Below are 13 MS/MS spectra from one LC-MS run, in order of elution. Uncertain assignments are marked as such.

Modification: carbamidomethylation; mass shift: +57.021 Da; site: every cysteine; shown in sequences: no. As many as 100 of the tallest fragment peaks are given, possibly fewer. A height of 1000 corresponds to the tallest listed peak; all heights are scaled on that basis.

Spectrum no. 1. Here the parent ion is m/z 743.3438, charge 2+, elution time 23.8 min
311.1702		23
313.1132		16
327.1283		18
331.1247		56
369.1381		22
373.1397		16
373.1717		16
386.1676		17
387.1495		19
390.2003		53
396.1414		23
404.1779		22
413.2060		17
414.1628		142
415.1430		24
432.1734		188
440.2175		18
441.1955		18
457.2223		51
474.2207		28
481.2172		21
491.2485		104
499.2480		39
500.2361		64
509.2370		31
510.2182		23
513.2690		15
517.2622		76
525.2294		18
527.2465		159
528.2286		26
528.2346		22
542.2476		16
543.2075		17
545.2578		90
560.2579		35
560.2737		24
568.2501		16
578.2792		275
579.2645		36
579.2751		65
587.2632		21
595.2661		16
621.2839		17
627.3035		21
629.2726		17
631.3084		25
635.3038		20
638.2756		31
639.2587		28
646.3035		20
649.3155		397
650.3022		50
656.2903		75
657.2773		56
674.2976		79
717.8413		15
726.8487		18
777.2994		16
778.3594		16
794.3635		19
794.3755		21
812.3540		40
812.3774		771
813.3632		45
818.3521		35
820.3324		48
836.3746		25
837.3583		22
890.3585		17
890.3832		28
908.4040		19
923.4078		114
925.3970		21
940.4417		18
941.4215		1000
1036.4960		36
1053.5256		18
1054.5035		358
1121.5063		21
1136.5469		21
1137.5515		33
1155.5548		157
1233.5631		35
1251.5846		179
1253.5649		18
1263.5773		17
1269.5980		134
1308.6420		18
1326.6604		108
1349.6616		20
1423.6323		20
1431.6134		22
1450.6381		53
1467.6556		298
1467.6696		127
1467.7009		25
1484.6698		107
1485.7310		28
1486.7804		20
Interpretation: SENTLQ[Deamidated]YASTNEK
Confidence in the match: 99%
Peak labels:
ion	m/z
b3-H2O	313.1132
b3	331.1247
y3-NH3	373.1717
y3	390.2003
a4	404.1779
b4-H2O	414.1628
b4-NH3	415.1430
b4	432.1734
y4-NH3	474.2207
y4	491.2485
a5	517.2622
b5-H2O	527.2465
b5-NH3	528.2286
b5	545.2578
y5-H2O	560.2737
y5	578.2792
y6-H2O	631.3084
y11++	635.3038
a6	646.3035
y6	649.3155
b6-H2O	656.2903
b6-NH3	657.2773
b6	674.2976
y7-H2O	794.3635
y7	812.3774
b7-NH3	820.3324
b7	837.3583
b8-H2O	890.3832
b8	908.4040
y8-H2O	923.4078
y8	941.4215
y9-H2O	1036.4960
y9	1054.5035
y10-H2O	1137.5515
y10	1155.5548
y11-H2O	1251.5846
y11	1269.5980

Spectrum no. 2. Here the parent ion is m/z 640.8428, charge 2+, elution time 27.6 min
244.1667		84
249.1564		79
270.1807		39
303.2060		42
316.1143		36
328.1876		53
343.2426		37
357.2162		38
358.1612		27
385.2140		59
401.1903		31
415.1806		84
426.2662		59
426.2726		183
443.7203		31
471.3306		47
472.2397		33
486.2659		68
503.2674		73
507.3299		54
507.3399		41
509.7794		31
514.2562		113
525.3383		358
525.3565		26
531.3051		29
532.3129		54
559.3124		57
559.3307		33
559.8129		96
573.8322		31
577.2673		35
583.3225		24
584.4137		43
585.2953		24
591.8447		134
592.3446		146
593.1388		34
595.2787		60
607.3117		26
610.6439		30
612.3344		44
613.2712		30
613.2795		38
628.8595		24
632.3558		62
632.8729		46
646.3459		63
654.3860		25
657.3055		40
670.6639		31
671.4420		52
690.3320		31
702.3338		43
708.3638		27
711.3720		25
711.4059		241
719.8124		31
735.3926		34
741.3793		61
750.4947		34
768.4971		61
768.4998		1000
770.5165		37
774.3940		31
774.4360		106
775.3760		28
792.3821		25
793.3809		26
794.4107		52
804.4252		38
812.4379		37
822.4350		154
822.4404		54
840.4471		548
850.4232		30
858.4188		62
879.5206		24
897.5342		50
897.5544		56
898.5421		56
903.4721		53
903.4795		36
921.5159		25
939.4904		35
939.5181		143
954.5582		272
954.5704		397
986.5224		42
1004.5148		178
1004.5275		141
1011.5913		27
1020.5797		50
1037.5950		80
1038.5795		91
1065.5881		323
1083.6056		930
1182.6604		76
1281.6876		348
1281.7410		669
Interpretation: YLTEKDLN[Deamidated]GVK
Confidence in the match: 50%
Peak labels:
ion	m/z
a2	249.1564
y3	303.2060
y5	531.3051
y10++	559.3124
y6	646.3459
y7	774.4360
y8	903.4795
y9-H2O	986.5224
y9	1004.5275

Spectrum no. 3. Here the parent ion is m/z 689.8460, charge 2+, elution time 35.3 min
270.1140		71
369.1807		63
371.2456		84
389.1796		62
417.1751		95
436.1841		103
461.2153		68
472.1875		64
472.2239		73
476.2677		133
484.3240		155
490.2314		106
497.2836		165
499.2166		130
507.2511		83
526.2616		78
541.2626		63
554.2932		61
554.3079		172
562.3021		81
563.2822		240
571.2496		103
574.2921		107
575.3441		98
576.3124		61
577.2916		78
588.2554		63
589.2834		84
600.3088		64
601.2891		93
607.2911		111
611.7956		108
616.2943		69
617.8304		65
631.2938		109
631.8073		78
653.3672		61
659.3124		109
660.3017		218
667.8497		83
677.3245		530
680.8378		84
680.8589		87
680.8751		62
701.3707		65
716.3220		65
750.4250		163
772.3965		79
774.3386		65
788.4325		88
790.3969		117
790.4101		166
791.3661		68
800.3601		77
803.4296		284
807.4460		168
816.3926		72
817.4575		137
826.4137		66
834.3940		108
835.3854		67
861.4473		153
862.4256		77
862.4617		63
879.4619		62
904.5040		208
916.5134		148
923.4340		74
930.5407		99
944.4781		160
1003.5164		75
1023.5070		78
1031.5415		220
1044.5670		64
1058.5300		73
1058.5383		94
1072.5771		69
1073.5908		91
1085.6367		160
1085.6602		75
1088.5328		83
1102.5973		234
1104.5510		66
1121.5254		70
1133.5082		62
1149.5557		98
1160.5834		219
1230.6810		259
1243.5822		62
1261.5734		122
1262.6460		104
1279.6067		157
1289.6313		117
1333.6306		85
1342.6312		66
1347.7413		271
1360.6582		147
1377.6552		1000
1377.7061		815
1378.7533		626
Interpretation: AFEDLNNVN[Deamidated]TLK
Confidence in the match: 85%
Peak labels:
ion	m/z
y5	575.3441
precursor-H2O++	680.8378
y7	803.4296
y8	916.5134
y9	1031.5415
y10	1160.5834
y11-H2O	1289.6313

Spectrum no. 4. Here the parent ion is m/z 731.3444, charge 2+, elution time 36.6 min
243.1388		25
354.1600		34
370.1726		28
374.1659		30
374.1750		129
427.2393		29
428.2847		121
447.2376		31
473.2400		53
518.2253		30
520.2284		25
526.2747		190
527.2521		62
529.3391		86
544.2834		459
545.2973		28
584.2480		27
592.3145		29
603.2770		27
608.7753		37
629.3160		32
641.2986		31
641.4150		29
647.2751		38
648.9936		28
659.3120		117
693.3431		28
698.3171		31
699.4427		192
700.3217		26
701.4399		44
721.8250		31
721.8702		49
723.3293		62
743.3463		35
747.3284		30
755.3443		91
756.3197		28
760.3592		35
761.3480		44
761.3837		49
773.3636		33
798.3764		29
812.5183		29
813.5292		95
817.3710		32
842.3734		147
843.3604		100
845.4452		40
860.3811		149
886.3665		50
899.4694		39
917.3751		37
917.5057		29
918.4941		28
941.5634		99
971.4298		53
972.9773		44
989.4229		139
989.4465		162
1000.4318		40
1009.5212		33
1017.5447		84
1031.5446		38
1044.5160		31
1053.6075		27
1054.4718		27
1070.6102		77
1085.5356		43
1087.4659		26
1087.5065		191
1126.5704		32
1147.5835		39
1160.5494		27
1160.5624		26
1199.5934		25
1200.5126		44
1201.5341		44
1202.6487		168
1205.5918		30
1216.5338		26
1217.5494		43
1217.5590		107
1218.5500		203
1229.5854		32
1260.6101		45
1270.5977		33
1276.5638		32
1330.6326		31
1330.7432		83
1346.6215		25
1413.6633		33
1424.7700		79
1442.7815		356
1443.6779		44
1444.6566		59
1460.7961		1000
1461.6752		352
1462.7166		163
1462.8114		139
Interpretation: MIEVFS[Dehydrated]NDPANSR
Confidence in the match: 55%
Peak labels:
ion	m/z
int PANS	370.1726
b3	374.1750
y4	447.2376
b4	473.2400
y5-H2O	526.2747
y5-NH3	527.2521
y5	544.2834
y6-H2O	641.2986
y6	659.3120
y7-H2O	755.3443
y7-NH3	756.3197
y7	773.3636
y8	842.3734
y9-H2O	971.4298
y9	989.4465
b11	1200.5126
y11	1217.5590
y12	1330.6326
precursor	1461.6752

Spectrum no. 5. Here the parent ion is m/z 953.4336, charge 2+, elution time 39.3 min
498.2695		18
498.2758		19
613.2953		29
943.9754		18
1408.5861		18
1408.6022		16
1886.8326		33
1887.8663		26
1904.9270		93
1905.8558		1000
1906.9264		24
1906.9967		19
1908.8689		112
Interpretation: YSEDADVDRELN[Deamidated]GFFK
Confidence in the match: 60%
Peak labels:
ion	m/z
y4	498.2695
y5	613.2953
b12	1408.5861
precursor	1905.8558

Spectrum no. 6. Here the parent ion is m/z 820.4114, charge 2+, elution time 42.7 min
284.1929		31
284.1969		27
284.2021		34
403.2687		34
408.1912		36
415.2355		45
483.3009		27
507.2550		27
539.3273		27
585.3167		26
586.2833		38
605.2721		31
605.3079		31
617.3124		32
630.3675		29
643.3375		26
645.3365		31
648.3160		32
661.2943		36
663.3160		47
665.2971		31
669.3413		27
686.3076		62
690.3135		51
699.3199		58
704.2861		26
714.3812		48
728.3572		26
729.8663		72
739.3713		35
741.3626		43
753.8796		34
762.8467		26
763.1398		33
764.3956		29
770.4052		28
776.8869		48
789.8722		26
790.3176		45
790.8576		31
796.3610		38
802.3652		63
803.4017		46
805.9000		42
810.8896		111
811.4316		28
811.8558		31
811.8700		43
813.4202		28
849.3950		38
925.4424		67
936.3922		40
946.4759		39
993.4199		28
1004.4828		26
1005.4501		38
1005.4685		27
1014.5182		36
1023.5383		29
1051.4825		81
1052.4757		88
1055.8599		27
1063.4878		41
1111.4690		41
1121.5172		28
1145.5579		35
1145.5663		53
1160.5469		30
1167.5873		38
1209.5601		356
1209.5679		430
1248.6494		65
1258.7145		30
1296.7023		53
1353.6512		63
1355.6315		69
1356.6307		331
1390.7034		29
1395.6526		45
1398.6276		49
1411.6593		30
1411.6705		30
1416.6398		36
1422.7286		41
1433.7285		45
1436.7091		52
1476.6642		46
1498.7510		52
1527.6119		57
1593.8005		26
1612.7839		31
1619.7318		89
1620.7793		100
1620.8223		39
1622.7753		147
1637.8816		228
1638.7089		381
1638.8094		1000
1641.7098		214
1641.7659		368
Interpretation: unassigned

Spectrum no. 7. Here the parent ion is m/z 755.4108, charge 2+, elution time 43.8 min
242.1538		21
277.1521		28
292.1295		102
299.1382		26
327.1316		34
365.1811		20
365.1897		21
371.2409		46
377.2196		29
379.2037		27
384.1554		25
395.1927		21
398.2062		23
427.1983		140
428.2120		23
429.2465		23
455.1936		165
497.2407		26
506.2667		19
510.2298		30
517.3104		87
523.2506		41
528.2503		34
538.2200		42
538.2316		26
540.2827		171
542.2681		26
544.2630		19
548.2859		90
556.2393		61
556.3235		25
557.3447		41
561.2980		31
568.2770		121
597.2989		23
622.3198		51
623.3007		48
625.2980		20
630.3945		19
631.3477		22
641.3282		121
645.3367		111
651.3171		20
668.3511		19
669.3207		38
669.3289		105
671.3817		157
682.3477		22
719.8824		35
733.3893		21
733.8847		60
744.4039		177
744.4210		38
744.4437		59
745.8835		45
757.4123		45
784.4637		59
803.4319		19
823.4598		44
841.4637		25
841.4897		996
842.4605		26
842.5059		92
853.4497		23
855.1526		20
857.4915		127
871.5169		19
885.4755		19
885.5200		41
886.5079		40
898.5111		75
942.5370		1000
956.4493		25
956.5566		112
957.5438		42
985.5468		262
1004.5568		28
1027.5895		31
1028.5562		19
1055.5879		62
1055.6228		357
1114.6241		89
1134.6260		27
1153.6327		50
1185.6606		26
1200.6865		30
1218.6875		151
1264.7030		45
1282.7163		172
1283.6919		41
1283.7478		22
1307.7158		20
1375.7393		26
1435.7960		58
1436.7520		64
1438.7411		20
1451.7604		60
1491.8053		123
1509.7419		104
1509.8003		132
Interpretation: AGYYITPNIGLTAR
Confidence in the match: 99%
Peak labels:
ion	m/z
b3	292.1295
int YY-CO	299.1382
int YY	327.1316
int GYY	384.1554
a4	427.1983
b4	455.1936
int GYYI	497.2407
y5	517.3104
a5	540.2827
b5	568.2770
y6	630.3945
a6	641.3282
b6-H2O	651.3171
b6	669.3207
y13++	719.8824
y7	744.4437
y8	841.4897
y9	942.5370
y10	1055.6228
y11	1218.6875
precursor	1509.8003

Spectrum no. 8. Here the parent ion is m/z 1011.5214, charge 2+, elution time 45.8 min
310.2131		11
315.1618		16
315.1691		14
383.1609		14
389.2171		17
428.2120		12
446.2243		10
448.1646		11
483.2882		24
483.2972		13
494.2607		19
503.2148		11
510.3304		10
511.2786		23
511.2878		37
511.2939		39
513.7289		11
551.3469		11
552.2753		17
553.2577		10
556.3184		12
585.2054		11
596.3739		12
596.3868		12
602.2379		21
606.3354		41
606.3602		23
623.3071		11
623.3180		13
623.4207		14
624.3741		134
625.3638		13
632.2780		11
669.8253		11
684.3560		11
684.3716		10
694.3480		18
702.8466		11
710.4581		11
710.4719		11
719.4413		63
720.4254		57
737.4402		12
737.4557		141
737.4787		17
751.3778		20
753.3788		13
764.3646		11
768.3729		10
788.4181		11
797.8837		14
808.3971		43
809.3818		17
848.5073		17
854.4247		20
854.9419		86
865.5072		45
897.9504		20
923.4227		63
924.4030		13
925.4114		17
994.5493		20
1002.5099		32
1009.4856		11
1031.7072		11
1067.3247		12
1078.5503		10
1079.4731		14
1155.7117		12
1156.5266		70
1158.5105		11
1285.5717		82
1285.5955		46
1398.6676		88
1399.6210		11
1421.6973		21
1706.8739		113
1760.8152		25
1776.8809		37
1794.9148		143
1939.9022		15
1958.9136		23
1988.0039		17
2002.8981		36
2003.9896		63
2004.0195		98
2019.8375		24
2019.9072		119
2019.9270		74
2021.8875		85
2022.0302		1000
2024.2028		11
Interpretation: LNSPVIIQFSN[Deamidated]GGAAYNAGK
Confidence in the match: 90%
Competing matches: LNSPVIIQ[Deamidated]FSNGGAAYNAGK - 10%
Positional isomers that this scan does not fully resolve.
Peak labels, assuming the first:
ion	m/z
int PVI	310.2131
b3	315.1691
y4	389.2171
b5-NH3	494.2607
b5	511.2878
y5	552.2753
a6	596.3739
b6-H2O	606.3602
y6	623.3180
b6	624.3741
y7	694.3480
b7-H2O	719.4413
b7-NH3	720.4254
b7	737.4557
y8	751.3778
y9	808.3971
y17++	854.4247
b8	865.5072
y18++	897.9504
y10	923.4227
precursor-H2O++	1002.5099
y13	1285.5717
y14	1398.6676
y18-H2O	1776.8809
y18	1794.9148
precursor	2022.0302

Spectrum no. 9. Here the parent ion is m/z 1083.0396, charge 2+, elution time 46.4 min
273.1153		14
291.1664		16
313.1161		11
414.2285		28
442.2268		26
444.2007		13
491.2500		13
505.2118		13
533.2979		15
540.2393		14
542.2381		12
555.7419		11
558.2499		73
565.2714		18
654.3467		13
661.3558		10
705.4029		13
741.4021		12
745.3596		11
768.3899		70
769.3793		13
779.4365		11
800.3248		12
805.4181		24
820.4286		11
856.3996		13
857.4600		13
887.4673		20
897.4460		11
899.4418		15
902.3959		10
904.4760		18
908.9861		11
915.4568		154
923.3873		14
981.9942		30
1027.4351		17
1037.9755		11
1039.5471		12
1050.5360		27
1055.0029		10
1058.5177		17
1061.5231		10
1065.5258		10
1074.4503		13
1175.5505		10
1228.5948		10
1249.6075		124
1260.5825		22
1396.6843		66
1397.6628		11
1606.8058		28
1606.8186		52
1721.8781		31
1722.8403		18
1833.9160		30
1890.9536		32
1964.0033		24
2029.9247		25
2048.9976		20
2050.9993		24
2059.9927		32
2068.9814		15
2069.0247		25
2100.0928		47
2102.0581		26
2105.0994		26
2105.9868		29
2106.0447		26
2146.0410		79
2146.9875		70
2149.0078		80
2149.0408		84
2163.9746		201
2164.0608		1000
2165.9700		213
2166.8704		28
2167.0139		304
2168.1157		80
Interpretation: NSAGIDPIFPTM[Oxidation]GSNIELSGK via the M+1 peak
Confidence in the match: 90%
Peak labels:
ion	m/z
b3	273.1153
y3	291.1664
b4-NH3	313.1161
y5	533.2979
b6-H2O	540.2393
b6	558.2499
b8	768.3899
a9	887.4673
b9-H2O	897.4460
y9	904.4760
b9	915.4568
y19++	981.9942
precursor-CH4SO++	1050.5360
y12	1249.6075
b12	1260.5825
y13	1396.6843
y15	1606.8186
precursor	2164.0608

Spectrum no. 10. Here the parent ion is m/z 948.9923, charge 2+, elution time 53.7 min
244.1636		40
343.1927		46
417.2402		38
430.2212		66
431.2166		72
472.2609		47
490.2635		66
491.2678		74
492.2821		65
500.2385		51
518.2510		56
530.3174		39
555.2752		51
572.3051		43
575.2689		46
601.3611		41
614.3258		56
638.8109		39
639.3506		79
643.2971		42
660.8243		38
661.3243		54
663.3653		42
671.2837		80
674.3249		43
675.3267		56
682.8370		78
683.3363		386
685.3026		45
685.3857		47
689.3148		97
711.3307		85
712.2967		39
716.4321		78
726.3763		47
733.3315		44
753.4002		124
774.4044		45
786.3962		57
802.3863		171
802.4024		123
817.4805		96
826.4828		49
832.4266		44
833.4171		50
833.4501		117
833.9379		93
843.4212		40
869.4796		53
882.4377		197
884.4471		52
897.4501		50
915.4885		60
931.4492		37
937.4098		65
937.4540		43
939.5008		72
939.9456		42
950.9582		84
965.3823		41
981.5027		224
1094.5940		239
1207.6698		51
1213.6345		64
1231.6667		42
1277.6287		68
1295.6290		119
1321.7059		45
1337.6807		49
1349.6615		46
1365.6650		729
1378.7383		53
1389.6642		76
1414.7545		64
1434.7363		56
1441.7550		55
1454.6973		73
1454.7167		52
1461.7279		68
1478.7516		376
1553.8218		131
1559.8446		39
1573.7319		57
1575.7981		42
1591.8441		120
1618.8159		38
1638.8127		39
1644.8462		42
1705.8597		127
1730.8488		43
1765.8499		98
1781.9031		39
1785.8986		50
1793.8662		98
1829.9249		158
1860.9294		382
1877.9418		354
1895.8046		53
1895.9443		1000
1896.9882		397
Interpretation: TEISSGNILVENFTFPK via the M+1 peak
Confidence in the match: 99%
Peak labels:
ion	m/z
y2	244.1636
b4	431.2166
y4	492.2821
b5-H2O	500.2385
b5	518.2510
b6	575.2689
y5	639.3506
b7	689.3148
y6	753.4002
a8	774.4044
b8	802.3863
y15++	833.4501
y7	882.4377
b9-H2O	897.4501
b9	915.4885
precursor-H2O++	939.5008
y8	981.5027
y9	1094.5940
y10	1207.6698
y11	1321.7059
y12	1378.7383

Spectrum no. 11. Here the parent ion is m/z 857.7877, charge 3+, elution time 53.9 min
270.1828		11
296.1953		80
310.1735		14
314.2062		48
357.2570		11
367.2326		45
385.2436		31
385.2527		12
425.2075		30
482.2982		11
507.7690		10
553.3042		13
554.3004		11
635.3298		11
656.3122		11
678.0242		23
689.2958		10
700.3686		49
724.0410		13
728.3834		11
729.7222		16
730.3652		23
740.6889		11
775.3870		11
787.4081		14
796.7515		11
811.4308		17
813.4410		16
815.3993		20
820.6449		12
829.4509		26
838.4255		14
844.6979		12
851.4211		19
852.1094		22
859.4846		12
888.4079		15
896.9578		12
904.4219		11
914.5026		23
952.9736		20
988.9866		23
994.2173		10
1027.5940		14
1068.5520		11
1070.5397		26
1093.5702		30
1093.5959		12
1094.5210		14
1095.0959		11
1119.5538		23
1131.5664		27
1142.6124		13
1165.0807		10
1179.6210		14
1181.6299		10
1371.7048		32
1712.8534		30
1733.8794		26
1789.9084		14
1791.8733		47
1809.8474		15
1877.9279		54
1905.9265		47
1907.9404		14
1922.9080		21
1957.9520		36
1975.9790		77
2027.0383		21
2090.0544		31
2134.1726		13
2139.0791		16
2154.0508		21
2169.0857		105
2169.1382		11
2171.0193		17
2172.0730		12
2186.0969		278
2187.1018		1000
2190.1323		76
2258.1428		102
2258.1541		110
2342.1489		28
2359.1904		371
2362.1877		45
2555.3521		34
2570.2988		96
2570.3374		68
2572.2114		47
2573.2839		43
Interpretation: LVTAPLAN[Deamidated]GTFNTQDLTLFKDYK
Confidence in the match: 70%
Competing matches: LVTAPLANGTFN[Deamidated]TQDLTLFKDYK - 10%; LVTAPLANGTFNTQDLTLFKDYK via the M+1 peak - 5%; LVTAPLANGTFNTQ[Deamidated]DLTLFKDYK - 5%
Peak labels, assuming the first:
ion	m/z
b3-H2O	296.1953
y2	310.1735
b3	314.2062
b4-H2O	367.2326
b4	385.2436
y3	425.2075
b5	482.2982
y4	553.3042
y5	700.3686
precursor-NH3+++	852.1094
y7	914.5026
y17++	988.9866
y8	1027.5940
y9	1142.6124
y11	1371.7048
y14	1733.8794
y16	1905.9265
y18	2090.0544
y19-H2O	2169.0857
y19	2187.1018
y20	2258.1428
y21-NH3	2342.1489
y21	2359.1904

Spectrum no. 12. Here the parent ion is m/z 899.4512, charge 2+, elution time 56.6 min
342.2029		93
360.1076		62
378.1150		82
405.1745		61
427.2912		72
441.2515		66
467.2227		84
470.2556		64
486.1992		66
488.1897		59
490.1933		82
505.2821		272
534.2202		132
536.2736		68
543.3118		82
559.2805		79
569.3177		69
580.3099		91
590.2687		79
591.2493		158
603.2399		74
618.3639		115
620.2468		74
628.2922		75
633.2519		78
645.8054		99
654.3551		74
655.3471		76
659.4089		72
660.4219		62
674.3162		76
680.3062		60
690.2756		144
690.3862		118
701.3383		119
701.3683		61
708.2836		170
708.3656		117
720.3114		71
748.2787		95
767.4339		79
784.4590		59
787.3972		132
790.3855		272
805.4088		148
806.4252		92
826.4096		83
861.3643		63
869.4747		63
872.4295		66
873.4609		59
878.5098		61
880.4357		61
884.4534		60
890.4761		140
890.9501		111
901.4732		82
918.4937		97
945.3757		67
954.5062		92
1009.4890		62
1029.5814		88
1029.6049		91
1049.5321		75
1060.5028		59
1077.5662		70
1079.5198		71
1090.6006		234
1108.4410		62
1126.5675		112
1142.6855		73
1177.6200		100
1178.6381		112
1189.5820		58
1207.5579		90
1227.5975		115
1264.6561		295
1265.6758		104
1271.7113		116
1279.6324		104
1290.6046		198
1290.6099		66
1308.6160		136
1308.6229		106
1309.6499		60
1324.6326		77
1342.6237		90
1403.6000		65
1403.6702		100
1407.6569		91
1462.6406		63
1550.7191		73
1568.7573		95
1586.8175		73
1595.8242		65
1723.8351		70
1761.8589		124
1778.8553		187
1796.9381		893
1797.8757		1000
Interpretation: FAQ[Deamidated]GESSPDFLINIMK
Confidence in the match: 95%
Peak labels:
ion	m/z
b4	405.1745
y4	505.2821
b5	534.2202
y10-H2O++	580.3099
b6-H2O	603.2399
y5	618.3639
b7-H2O	690.2756
b7	708.2836
y14++	790.3855
y7	878.5098
y9	1090.6006
y10	1177.6200
y11	1264.6561
b13	1407.6569
precursor	1797.8757

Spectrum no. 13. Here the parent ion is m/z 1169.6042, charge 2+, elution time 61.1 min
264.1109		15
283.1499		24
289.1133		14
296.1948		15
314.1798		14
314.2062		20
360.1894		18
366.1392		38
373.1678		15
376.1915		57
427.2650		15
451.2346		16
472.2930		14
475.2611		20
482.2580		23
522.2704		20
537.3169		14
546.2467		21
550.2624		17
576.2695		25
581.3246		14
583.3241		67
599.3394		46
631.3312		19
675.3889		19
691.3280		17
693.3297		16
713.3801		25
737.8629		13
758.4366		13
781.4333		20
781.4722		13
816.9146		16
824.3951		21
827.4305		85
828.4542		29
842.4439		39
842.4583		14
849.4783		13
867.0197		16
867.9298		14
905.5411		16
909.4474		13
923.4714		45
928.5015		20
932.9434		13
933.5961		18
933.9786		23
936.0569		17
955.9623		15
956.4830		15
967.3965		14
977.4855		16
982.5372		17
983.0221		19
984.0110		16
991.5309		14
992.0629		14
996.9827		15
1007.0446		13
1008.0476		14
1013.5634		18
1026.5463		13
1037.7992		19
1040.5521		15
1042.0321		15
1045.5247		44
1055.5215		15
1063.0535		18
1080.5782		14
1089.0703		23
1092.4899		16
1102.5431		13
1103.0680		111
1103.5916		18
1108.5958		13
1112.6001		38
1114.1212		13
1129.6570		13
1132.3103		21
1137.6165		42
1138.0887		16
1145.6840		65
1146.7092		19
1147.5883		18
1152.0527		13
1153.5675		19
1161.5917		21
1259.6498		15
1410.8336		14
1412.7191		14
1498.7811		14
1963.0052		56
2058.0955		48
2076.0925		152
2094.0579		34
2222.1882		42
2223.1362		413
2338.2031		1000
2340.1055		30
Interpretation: VTIADVNQSN[Deamidated]GVIHVVDTVLM[Oxidation]P
Confidence in the match: 65%
Competing matches: VTIADVNQ[Deamidated]SNGVIHVVDTVLM[Oxidation]P - 15%
Positional isomers that this scan does not fully resolve.
Peak labels, assuming the first:
ion	m/z
b3-H2O	296.1948
b3	314.2062
y3	376.1915
y4	475.2611
b5-H2O	482.2580
b6-H2O	581.3246
b6	599.3394
y6	691.3280
b7	713.3801
b18-H2O++	923.4714
y18++	977.4855
y9	1026.5463
b21-H2O++	1103.0680
b19	1963.0052
b20-H2O	2058.0955
b20	2076.0925
b21	2223.1362
precursor	2338.2031

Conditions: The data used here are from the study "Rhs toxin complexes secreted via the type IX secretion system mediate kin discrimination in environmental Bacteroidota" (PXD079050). Organism of origin: Chryseobacterium nematophagum. Experimental condition: material: culture supernatant (secreted proteins); time: overnight culture; extract: TCA precipitation. Digestion protease: trypsin. Analysis was carried out on timsTOF HT.